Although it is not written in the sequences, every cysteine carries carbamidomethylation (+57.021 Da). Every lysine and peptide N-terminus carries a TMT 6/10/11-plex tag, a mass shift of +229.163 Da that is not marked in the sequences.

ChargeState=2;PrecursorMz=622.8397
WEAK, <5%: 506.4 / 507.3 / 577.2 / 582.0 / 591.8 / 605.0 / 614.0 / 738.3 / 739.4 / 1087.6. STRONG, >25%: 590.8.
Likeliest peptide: QM(ox)SYGGK
Estimated confidence: low
Observed mass: 1243.665 Da
Matched peaks: 738.3 b4-NH3, 614.0 precursor-H2O++

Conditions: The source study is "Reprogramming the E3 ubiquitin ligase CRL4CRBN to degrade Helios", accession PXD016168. Species of origin: Homo sapiens. Sample conditions: run type: fraction series; strain: Jurkat; material: cells; health: T-cell acute lymphoblastic leukemia cell line; time: 4 hours; tmt channels: vehicle (DMSO) x3, ALV1 1 µM, ALV2 1 µM; fraction: 9. The protease here was trypsin. The fragmentation method was CID, and the measurements were made on Orbitrap Fusion Lumos. Fragments were measured at unit resolution, so match them within 0.5 m/z.